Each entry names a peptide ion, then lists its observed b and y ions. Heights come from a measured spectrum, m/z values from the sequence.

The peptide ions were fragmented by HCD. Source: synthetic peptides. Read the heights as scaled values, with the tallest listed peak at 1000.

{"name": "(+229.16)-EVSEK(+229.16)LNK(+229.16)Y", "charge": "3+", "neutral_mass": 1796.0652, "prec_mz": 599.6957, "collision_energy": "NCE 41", "m_z": [182.081,359.213,458.281,516.310,539.339,562.366,572.853,626.887,629.874,653.382,670.403,674.356,719.937,766.466,1031.614,1123.724,1144.698,1258.741,1339.799], "intensity": [20,1000,380,250,370,180,100,60,210,540,220,360,270,320,50,20,20,40,30], "label": ["y1","b1","b2","b5++","y2","y5++","b6++","y6++","b7++","y3","y7++","b4","y8++","y4","b5","y5","b6","b7","y7"]}

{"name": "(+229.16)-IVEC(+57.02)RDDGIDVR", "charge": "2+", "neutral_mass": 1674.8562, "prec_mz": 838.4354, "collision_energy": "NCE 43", "m_z": [175.119,274.187,343.254,389.214,442.323,501.766,559.320,571.365,587.790,674.347,701.845,731.396,1002.524,1117.551,1402.683], "intensity": [370,1000,180,10,110,10,100,90,20,50,20,20,20,60,20], "label": ["y1","y2","b1","y3","b2","b6++","y5","b3","b8++","y6","b10++","b4","b6","b7","b10"]}

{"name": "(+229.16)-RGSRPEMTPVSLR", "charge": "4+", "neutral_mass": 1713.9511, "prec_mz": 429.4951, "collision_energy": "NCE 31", "m_z": [175.119,286.182,288.203,304.845,343.717,348.525,375.235,382.208,414.559,447.582,456.764,474.303,476.592,522.285,571.356,572.808,670.869,672.404,714.385,803.444], "intensity": [474,368,105,526,53,158,1000,526,263,105,211,474,105,158,947,421,158,105,105,105], "label": ["y1","y5++","y2","b6+++","b4++","b7+++","y3","b8+++","b9+++","b10+++","b6++","y4","b11+++","b7++","y5","b8++","b10++","y6","b11++","y7"]}

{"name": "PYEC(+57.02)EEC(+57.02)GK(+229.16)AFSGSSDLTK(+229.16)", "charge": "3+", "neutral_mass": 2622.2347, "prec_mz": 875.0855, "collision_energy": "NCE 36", "m_z": [261.123,376.276,390.166,477.323,550.197,590.407,679.239,691.800,705.434,727.318,792.466,799.961,808.282,828.472,879.498,908.487,936.520,973.009,1023.552,1037.530,1117.545,1170.620,1182.067,1241.657,1263.598], "intensity": [667,1000,583,458,167,667,125,167,292,125,292,167,83,375,250,792,417,417,667,417,708,500,750,292,333], "label": ["b2","y1","b3","y2","b4","y3","b5","b9++","y4","b10++","y5","y11++","b6","y12++","y6","y13++","y7","y14++","y8","y15++","y16++","y9","y17++","y10","y18++"]}

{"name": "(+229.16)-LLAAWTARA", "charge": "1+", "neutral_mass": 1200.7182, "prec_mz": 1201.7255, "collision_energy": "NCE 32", "m_z": [246.156,317.193,343.254,456.338,527.375,598.413,604.320,675.357,746.394,784.492,885.540,956.577,1112.678], "intensity": [80,90,250,420,620,1000,80,110,80,490,400,230,430], "label": ["y2","y3","b1","b2","b3","b4","y5","y6","y7","b5","b6","b7","b8"]}

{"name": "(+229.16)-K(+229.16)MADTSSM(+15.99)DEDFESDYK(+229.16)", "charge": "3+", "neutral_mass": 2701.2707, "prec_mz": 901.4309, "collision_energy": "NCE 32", "m_z": [294.218,359.738,376.276,395.257,452.770,503.294,539.339,546.810,587.428,590.326,654.366,663.844,721.357,741.398,785.878,789.506,843.392,870.441,904.533,916.926,981.447,1005.580,1017.509,1024.963,1082.477,1092.612,1132.536,1261.579,1376.605], "intensity": [50,50,340,70,1000,190,850,220,80,230,280,130,520,830,290,30,730,560,190,160,270,50,370,40,140,70,190,90,50], "label": ["b1++","b2++","y1","b3++","b4++","b5++","y2","b6++","b1","b7++","y3","b8++","b9++","y4","b10++","b3","b11++","y5","b4","b12++","b13++","b5","y6","b14++","b15++","b6","y7","y8","y9"]}

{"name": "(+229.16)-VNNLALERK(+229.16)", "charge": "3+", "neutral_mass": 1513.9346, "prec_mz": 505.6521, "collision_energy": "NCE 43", "m_z": [266.692,329.239,376.276,423.274,443.282,532.377,536.837,557.324,570.340,593.859,670.409,741.446,845.541,854.530,983.572,1072.668,1186.711], "intensity": [190,240,710,30,330,40,50,1000,30,200,390,290,60,100,50,20,50], "label": ["y2++","b1","y1","y5++","b2","y2","y7++","b3","b8++","y8++","b4","b5","y5","b6","b7","y7","y8"]}

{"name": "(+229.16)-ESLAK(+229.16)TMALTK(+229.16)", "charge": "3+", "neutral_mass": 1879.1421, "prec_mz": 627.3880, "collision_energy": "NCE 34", "m_z": [331.226,359.213,376.276,446.245,477.323,494.316,544.839,559.329,590.407,610.360,625.899,630.366,645.878,661.445,702.420,717.960,752.944,761.476,792.485,893.533], "intensity": [210,480,470,230,510,570,530,240,460,1000,200,220,940,800,500,210,250,550,280,240], "label": ["y4++","b1","y1","b2","y2","b5++","b6++","b3","y3","b7++","y7++","b4","b8++","y4","b9++","y9++","b10++","y10++","y5","y6"]}

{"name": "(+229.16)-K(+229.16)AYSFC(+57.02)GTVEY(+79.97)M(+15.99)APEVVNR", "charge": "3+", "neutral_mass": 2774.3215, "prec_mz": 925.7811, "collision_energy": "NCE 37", "m_z": [175.119,289.162,294.218,329.736,357.201,388.230,411.268,454.784,487.299,528.318,587.428,608.333,616.341,636.844,658.465,687.368,713.394,736.902,784.431,801.424,821.529,908.561,922.938,931.467,996.456,1055.629,1215.660,1272.681,1303.539,1373.729], "intensity": [310,230,70,120,80,150,280,390,290,220,130,440,80,570,80,1000,940,400,360,700,80,100,210,90,100,110,70,70,60,130], "label": ["y1","y2","b1++","b2++","y6++","y3","b3++","b4++","y4","b5++","b1","b6++","y5","b7++","b2","b8++","y6","b9++","y7","b10++","b3","b4","b11++","y8","b12++","b5","b6","b7","y10","b8"]}

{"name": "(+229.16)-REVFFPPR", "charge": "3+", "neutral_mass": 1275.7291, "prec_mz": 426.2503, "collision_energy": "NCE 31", "m_z": [175.119,185.116,193.639,258.161,272.172,307.695,369.224,381.229,386.271,454.763,503.290,515.314,516.293,551.816,614.382,663.361,761.451,762.430,891.472,908.519], "intensity": [450,130,120,260,140,100,750,370,10,1000,200,40,400,70,20,230,110,190,90,110], "label": ["y1","y3++","b1++","b2++","y2","b3++","y3","b4++","b1","b5++","b6++","b2","y4","b7++","b3","y5","b4","y6","y7","b5"]}

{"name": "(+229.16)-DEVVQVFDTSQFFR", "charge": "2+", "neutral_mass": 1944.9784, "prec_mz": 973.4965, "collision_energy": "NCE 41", "m_z": [175.119,322.187,345.197,469.256,474.240,573.308,597.314,672.377,684.346,785.394,800.435,899.504,900.421,1046.572,1047.489,1146.558,1161.599,1274.616,1373.685,1472.753,1601.796], "intensity": [320,70,530,70,1000,690,40,440,80,630,510,180,50,30,90,70,70,60,80,30,40], "label": ["y1","y2","b1","y3","b2","b3","y4","b4","y5","y6","b5","b6","y7","b7","y8","y9","b8","y10","y11","y12","y13"]}

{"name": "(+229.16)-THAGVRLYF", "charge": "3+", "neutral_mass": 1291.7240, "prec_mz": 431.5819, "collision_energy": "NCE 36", "m_z": [166.086,234.642,270.161,298.671,329.150,331.218,348.206,426.256,468.277,481.764,482.798,539.314,564.330,596.335,598.335,695.404,697.403,754.425,825.462,962.521], "intensity": [280,560,90,160,60,680,50,600,760,20,80,60,50,100,130,70,160,1000,630,10], "label": ["y1","b2++","b3++","b4++","y2","b1","b5++","b6++","b2","y8++","b7++","b3","b8++","b4","y4","b5","y5","y6","y7","y8"]}